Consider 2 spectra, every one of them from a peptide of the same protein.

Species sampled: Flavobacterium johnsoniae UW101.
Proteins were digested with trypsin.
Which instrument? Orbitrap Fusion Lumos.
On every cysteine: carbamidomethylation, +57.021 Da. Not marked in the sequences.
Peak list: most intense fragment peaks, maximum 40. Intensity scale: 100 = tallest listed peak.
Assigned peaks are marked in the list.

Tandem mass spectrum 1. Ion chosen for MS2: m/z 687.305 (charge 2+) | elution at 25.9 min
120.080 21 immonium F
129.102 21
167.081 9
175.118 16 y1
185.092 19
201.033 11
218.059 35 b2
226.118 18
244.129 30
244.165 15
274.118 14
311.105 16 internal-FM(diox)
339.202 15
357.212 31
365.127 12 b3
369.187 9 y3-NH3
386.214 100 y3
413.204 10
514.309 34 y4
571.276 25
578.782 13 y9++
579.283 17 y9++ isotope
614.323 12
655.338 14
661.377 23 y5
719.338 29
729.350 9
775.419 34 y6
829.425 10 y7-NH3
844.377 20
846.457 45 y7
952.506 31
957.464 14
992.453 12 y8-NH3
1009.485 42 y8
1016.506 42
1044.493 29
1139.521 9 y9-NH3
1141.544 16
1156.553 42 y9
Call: GCFM(diox)ANFKPNR
Chance of being right: 90%

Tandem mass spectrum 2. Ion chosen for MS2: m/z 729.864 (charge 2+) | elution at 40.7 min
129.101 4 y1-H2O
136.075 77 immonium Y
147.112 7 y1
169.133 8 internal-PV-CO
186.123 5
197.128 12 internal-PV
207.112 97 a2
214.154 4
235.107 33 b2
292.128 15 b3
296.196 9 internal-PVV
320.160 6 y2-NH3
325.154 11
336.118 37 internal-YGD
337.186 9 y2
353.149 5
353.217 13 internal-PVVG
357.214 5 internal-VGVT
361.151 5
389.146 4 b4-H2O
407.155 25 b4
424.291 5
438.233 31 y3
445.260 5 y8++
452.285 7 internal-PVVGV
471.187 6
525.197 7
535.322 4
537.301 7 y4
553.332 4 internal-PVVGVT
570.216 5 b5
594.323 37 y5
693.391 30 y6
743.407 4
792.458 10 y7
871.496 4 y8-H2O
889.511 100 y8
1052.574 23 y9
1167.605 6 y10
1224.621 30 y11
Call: AYGDYPVVGVTW(kyn)K
Chance of being right: 90%

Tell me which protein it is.
GldK (gldK, A5FIS8).

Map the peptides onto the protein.
AYGDYPVVGVTWK (267-279), GCFMANFKPNR (342-352).

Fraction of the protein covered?
The coverage comes to 24 of 464 residues, or 5%.